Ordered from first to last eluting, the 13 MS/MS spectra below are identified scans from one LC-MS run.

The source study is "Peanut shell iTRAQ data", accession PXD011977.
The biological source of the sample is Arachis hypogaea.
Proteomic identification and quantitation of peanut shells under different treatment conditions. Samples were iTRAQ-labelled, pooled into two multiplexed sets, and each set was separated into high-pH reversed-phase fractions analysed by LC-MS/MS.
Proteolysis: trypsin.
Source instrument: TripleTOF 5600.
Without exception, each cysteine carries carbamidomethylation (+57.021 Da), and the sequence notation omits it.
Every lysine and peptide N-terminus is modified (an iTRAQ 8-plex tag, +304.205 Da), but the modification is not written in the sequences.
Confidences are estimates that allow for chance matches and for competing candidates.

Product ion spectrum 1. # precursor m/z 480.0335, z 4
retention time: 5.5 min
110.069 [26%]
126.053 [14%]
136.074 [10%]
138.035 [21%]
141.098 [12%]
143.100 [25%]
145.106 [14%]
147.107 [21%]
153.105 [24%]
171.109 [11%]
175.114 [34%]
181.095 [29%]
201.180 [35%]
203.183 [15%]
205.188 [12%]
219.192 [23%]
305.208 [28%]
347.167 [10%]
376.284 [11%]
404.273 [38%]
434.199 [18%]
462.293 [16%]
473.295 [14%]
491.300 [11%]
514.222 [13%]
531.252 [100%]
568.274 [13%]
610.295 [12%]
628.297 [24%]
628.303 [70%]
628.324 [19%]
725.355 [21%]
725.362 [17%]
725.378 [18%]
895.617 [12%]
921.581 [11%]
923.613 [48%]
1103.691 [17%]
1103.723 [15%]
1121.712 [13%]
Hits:
- VSKPTAPPPSGDR - 99%
Calculated mass: 1916.0941 Da
Precursor error: +5.6 ppm
Backbone bonds with an ion: 7 of 12
Taxon: Arachis hypogaea
Peak annotations:
531.25,y(5)
628.30,y(6)
923.61,b(3)
725.36,y(7)
434.20,y(4)
1103.69,b(5)-H2O
1121.71,b(5)
514.22,y(5)-NH3
895.62,a(3)
610.30,y(6)-H2O
376.28,a(1)
347.17,y(3)

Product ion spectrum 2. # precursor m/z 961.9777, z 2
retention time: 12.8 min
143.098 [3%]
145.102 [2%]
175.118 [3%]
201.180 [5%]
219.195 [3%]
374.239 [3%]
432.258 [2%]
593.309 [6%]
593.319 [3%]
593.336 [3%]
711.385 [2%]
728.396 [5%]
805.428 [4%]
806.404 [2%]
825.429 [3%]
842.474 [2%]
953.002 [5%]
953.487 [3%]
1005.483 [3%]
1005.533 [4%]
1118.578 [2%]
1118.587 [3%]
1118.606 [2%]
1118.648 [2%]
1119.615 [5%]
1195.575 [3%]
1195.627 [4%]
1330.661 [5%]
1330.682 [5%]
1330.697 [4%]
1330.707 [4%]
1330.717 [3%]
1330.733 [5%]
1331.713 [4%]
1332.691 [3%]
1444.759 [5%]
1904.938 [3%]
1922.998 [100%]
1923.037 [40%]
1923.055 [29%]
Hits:
- SSNPDIYNPQAGSLR - 90%
Calculated mass: 1921.9801 Da
Precursor error: -20.4 ppm
Backbone bonds with an ion: 5 of 14
Peak annotations:
1330.68,y(12)
953.00,precursor-H2O²⁺
728.40,y(7)
593.32,b(3)
1195.58,b(8)
953.49,precursor-NH3²⁺
175.12,y(1)
825.43,y(8)-NH3
1118.59,y(10)
711.39,y(7)-NH3
432.26,y(4)

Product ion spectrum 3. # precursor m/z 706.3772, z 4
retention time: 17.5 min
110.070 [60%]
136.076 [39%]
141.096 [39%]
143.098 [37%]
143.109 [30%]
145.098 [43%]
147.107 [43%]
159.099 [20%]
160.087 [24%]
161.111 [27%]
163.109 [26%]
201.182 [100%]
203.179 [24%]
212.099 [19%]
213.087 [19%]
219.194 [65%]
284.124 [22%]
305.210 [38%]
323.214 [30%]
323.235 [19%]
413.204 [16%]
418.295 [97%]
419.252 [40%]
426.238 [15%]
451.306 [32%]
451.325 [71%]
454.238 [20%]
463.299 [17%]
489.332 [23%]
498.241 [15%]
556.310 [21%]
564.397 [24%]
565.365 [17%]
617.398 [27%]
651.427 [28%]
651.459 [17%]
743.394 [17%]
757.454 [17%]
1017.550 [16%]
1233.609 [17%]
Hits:
- IAQGTQNTDPNAVAVSQTASIK - 90%
Calculated mass: 2821.5395 Da
Precursor error: -21.2 ppm
Backbone bonds with an ion: 7 of 21
Peak annotations:
418.30,b(1)
451.33,y(1)
305.21,tag ion
651.43,y(3)
617.40,b(3)
564.40,y(2)
489.33,b(2)
757.45,b(5)-H2O
1017.55,b(7)

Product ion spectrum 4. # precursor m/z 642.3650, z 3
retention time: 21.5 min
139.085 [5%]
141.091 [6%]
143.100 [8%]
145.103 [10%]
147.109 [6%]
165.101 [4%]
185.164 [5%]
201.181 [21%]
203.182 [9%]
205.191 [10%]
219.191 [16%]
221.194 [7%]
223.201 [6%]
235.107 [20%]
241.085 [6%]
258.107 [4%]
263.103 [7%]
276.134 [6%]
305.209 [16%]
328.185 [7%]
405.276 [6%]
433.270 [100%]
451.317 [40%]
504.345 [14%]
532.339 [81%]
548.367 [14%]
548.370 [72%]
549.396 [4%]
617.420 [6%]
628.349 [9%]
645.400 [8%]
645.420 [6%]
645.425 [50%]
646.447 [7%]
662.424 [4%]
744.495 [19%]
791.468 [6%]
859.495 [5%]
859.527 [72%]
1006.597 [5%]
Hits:
- QVLVDFQENPK - 99%
Calculated mass: 1924.0879 Da
Precursor error: -7.7 ppm
Backbone bonds with an ion: 10 of 10
Peak annotations:
433.27,b(1)
532.34,b(2)
859.53,b(5)
548.37,y(2)
645.43,b(3)
451.32,y(1)
235.11,DF-CO internal
744.50,b(4)
504.35,a(2)
263.10,DF internal
328.19,LVD internal
617.42,a(3)
405.28,a(1)
791.47,y(4)
276.13,FQ internal
1006.60,b(6)
662.42,y(3)
258.11,QE internal

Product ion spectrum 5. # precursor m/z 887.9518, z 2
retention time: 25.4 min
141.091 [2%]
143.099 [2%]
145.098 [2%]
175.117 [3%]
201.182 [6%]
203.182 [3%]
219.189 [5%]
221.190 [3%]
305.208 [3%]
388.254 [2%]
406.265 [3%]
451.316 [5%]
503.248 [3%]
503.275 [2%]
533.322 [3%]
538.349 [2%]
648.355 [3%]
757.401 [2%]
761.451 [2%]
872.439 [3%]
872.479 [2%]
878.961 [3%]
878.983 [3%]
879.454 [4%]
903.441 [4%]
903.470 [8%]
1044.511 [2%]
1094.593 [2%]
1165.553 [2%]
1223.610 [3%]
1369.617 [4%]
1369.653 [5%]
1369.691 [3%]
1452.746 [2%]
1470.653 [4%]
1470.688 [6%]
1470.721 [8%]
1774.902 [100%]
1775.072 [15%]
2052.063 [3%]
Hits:
- TFGFDTAVEEAQR - 90%
Calculated mass: 1773.8840 Da
Precursor error: +2.8 ppm
Backbone bonds with an ion: 7 of 12
Taxon: Arachis hypogaea
Peak annotations:
1369.65,y(12)
903.44,y(8)
503.25,y(4)
406.27,b(1)
872.44,b(5)
175.12,y(1)
305.21,tag ion
878.96,precursor-H2O²⁺
1165.55,y(10)
1044.51,b(7)
757.40,b(4)

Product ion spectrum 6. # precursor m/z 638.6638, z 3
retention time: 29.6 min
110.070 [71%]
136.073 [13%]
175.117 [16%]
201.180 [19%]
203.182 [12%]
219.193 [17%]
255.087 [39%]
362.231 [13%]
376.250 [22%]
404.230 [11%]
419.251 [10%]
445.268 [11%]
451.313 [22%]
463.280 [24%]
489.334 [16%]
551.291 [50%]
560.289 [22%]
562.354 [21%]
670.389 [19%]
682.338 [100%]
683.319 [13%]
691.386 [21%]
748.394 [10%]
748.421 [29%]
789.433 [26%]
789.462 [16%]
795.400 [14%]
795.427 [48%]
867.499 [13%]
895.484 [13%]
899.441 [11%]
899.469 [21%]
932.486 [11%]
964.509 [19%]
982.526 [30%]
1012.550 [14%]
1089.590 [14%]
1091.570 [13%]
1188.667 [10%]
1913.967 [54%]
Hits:
- GTVEGFSHIMFATGR - 99%
Calculated mass: 1912.9772 Da
Precursor error: -4.0 ppm
Backbone bonds with an ion: 12 of 14
Taxon: Arachis hypogaea
Peak annotations:
682.34,y(6)
110.07,imm H
551.29,y(5)
795.43,y(7)
982.53,b(7)
748.42,b(5)
463.28,b(2)
560.29,b(8)²⁺
691.39,b(4)
562.35,b(3)
964.51,b(7)-H2O
175.12,y(1)
895.48,b(6)
362.23,b(1)
932.49,y(8)
445.27,b(2)-H2O
404.23,y(4)

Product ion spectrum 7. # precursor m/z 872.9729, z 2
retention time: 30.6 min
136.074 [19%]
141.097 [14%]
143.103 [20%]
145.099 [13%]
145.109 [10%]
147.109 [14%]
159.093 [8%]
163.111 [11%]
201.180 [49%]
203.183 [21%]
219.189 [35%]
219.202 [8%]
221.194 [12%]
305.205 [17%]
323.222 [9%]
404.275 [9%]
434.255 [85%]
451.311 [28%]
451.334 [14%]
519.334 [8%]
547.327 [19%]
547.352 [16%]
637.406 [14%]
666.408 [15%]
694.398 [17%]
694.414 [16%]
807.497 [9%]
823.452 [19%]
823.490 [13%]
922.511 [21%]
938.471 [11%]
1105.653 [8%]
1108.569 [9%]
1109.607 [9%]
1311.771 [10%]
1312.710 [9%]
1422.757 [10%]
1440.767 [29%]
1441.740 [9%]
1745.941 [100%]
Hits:
- ELFIDGEWK - 98%
Calculated mass: 1743.9657 Da
Precursor error: -19.7 ppm
Backbone bonds with an ion: 7 of 8
Peak annotations:
434.26,b(1)
451.31,y(1)
922.51,b(5)
547.33,b(2)
823.45,y(4)
694.41,b(3)
666.41,a(3)
637.41,y(2)
938.47,y(5)
807.50,b(4)
1108.57,b(7)
159.09,imm W
519.33,a(2)

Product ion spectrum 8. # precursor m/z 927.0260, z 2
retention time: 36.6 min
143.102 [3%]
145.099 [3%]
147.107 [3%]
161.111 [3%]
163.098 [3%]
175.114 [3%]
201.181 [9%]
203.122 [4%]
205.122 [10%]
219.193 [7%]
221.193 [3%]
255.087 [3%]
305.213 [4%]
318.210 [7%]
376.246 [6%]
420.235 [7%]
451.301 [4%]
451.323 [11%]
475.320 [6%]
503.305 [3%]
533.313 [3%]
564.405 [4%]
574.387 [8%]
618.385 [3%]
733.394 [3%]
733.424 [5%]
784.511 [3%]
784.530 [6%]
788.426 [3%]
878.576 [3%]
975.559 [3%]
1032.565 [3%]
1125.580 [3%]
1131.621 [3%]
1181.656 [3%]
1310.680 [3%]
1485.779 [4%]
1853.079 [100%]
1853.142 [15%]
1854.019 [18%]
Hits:
- ALEDIEGVASLK - 90%
Calculated mass: 1852.0767 Da
Precursor error: -21.2 ppm
Backbone bonds with an ion: 8 of 11
Taxon: Arachis hypogaea
Peak annotations:
451.32,y(1)
376.25,b(1)
305.21,tag ion
564.41,y(2)
1032.57,b(7)
878.58,y(6)
733.39,b(4)
618.39,b(3)
1131.62,b(8)

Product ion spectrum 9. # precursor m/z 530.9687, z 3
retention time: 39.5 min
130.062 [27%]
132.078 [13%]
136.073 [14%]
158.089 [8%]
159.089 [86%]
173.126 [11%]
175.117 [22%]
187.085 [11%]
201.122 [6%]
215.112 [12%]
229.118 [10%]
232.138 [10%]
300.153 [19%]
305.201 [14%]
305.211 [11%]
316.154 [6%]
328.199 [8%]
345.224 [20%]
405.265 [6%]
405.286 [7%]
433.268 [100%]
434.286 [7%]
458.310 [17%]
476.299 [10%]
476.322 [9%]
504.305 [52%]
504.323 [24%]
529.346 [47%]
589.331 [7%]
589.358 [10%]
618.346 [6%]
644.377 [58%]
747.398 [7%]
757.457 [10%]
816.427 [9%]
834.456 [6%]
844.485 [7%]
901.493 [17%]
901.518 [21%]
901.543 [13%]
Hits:
- QAWGSLDALIGR - 99%
Calculated mass: 1589.8832 Da
Precursor error: +0.6 ppm
Backbone bonds with an ion: 11 of 11
Peak annotations:
433.27,b(1)
159.09,imm W
644.38,y(6)
504.31,b(2)
529.35,y(5)
175.12,y(1)
901.52,y(9)
345.22,y(3)
300.15,LDA internal
458.31,y(4)
215.11,y(2)-NH3
173.13,SL-CO internal
305.21,tag ion
232.14,y(2)
757.46,y(7)
229.12,LD internal
476.32,a(2)
816.43,b(5)-H2O
328.20,y(3)-NH3
844.49,y(8)
747.40,b(4)
834.46,b(5)
201.12,SL internal

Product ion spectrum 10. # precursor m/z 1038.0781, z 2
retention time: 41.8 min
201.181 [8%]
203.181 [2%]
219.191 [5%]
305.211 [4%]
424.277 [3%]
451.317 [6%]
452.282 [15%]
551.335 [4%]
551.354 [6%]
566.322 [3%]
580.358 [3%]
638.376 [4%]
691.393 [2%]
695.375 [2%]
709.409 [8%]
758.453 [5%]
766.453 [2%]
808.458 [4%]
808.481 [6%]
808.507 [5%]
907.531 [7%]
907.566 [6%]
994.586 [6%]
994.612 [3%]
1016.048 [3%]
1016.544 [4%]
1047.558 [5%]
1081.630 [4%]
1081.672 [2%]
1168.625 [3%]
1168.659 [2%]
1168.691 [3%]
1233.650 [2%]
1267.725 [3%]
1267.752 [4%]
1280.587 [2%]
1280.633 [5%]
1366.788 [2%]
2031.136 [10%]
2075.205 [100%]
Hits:
- FVSAVVSPFASVEK - 99%
Calculated mass: 2074.1924 Da
Precursor error: -24.4 ppm
Backbone bonds with an ion: 10 of 13
Peak annotations:
2075.21,precursor
452.28,b(1)
709.41,b(4)
451.32,y(1)
907.57,b(6)
994.59,b(7)
551.35,b(2)
808.48,b(5)
1081.63,y(7)
638.38,b(3)
305.21,tag ion
1267.73,y(9)
580.36,y(2)
766.45,y(4)
1168.66,y(8)
1366.79,y(10)

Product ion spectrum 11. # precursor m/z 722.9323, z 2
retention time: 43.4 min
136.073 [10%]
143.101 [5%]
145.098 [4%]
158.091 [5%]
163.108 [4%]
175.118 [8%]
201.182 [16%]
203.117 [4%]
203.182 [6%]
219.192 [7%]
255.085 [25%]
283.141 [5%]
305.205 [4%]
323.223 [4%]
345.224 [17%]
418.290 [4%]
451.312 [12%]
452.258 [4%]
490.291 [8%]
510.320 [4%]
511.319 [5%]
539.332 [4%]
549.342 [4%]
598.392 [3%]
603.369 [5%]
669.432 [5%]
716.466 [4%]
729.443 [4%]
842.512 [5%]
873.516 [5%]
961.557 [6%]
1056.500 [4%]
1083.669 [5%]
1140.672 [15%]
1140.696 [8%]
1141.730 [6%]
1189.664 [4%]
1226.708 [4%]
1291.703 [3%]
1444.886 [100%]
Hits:
- GGAILGVLDLGR - 99%
Calculated mass: 1443.8716 Da
Precursor error: -14.9 ppm
Backbone bonds with an ion: 6 of 11
Peak annotations:
1444.89,precursor
345.22,y(3)
175.12,y(1)
490.29,b(3)
842.51,y(8)
158.09,y(1)-NH3
603.37,b(4)
1083.67,y(11)
716.47,b(5)

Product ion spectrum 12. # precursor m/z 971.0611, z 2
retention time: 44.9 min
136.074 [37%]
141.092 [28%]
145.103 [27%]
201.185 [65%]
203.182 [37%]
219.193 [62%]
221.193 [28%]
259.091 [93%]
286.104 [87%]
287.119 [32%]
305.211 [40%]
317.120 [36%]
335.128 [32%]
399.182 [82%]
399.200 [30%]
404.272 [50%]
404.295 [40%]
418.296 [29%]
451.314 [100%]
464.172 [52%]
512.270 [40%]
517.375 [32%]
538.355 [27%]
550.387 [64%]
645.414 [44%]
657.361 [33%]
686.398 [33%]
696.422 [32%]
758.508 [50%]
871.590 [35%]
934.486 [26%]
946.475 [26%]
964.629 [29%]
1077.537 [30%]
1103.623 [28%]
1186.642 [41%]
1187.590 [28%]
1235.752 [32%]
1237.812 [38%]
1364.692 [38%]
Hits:
- VIQLIYNAGDVK - 90%
Calculated mass: 1940.1556 Da
Precursor error: -24.7 ppm
Backbone bonds with an ion: 5 of 11
Peak annotations:
451.31,y(1)
550.39,y(2)
758.51,b(4)
645.41,b(3)
305.21,tag ion
136.07,imm Y
871.59,b(5)

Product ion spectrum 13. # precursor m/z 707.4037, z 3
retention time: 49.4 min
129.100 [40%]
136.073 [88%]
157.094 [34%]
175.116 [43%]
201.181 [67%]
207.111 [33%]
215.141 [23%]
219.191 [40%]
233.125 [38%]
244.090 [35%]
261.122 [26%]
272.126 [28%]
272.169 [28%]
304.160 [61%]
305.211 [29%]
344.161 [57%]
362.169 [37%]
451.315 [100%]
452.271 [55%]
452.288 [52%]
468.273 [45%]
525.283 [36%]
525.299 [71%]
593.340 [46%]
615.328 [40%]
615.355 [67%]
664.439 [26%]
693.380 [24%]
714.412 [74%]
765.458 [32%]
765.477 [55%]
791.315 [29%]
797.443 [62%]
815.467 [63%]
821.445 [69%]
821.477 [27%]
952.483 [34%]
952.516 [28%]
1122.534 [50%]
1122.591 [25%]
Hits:
- FYVTLQDAITNVK - 99%
Calculated mass: 2119.2139 Da
Precursor error: -11.6 ppm
Backbone bonds with an ion: 7 of 12
Peak annotations:
451.32,y(1)
136.07,imm Y
714.41,b(3)
615.36,b(2)
815.47,b(4)
797.44,b(4)-H2O
765.48,y(4)
452.29,b(1)
664.44,y(3)